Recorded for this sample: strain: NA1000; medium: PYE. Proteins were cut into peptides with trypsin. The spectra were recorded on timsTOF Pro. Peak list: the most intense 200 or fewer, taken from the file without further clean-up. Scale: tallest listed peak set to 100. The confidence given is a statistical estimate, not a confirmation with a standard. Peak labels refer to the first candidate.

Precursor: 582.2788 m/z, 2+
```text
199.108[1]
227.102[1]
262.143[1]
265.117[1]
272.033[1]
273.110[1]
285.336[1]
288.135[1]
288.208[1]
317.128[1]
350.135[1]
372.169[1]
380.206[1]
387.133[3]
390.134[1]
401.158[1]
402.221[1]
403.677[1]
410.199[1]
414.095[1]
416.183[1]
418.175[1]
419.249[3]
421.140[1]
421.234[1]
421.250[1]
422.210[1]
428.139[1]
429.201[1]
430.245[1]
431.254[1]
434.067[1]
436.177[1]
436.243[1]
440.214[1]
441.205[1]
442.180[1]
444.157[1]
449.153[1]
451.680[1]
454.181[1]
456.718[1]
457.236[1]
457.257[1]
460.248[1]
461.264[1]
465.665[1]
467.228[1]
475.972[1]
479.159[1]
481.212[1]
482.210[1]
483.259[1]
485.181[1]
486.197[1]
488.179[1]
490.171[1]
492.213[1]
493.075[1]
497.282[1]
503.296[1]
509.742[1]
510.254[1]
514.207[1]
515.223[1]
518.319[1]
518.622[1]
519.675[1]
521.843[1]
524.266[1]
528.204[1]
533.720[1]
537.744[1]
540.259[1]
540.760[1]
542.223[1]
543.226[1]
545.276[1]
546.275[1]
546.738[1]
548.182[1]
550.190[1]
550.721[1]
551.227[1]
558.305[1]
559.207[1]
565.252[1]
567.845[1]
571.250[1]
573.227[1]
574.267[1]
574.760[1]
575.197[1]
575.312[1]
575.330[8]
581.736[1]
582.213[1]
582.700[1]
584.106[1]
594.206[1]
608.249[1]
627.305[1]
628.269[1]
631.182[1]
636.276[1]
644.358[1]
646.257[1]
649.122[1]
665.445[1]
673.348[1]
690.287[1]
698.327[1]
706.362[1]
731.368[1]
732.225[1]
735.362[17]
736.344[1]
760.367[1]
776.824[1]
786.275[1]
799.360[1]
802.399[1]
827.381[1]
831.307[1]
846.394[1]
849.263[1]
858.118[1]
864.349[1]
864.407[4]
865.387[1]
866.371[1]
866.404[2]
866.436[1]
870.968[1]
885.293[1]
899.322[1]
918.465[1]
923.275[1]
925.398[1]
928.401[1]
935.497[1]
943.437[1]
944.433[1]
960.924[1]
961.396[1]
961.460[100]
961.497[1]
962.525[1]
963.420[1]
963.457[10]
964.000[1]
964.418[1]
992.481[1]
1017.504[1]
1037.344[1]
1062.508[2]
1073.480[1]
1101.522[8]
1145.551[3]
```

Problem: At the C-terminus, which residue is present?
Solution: Arginine, R.

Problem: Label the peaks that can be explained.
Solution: 199.108 internal TP | 227.102 internal PE | 288.208 y2 | 317.128 internal C[Carbamidomethyl]GV | 387.133 internal PEC[Carbamidomethyl] | 402.221 y3-NH3 | 419.249 y3 | 429.201 b4 | 444.157 internal PEC[Carbamidomethyl]G | 488.179 internal TPEC[Carbamidomethyl] | 518.319 y4 | 543.226 internal PEC[Carbamidomethyl]GV | 558.305 y5-NH3 | 575.330 y5 | 646.257 b6 | 735.362 y6 | 846.394 y7-H2O | 864.407 y7 | 943.437 y8-H2O | 944.433 y8-NH3 | 961.460 y8 | 1062.508 y9

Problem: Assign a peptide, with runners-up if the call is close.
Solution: TTPEC[Carbamidomethyl]GVMLR
Estimated confidence: very high, 99%
Next best: none in contention

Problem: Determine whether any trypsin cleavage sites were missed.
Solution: Zero.